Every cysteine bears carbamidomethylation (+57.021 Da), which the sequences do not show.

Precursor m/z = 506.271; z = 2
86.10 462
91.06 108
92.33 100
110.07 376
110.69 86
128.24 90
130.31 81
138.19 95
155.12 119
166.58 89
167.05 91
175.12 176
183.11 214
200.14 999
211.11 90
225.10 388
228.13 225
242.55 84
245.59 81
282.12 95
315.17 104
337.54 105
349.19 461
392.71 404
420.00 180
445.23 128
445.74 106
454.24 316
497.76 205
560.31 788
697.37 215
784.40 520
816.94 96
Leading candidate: NISHGGGLTR (very likely)
Mods: none
Molecular formula: C41H70N16O14
Intensity explained: 71%
What each peak is: 200.14 -> a2; 560.31 -> y6; 784.40 -> y8; 86.10 -> imm(L/I); 349.19 -> y7++; 392.71 -> y8++; 225.10 -> internal SH; 110.07 -> imm(H); 228.13 -> b2; 697.37 -> y7; 497.76 -> p-NH3++; 175.12 -> y1; 315.17 -> b3; 211.11 -> b2-NH3

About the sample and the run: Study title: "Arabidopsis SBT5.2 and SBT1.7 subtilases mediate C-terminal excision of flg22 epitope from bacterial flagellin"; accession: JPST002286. Sample details: organism: Arabidopsis thaliana; strain: Columbia; material: native 2D gel piece of submerged culture medium; genotype: wild type; medium: B5 liquid medium with 1% sucrose; extract: in-gel Lys-C/trypsin digest; in-gel activity: highest active spot. enzyme=trypsin. Instrument used: Q Exactive. Fragmentation used: HCD.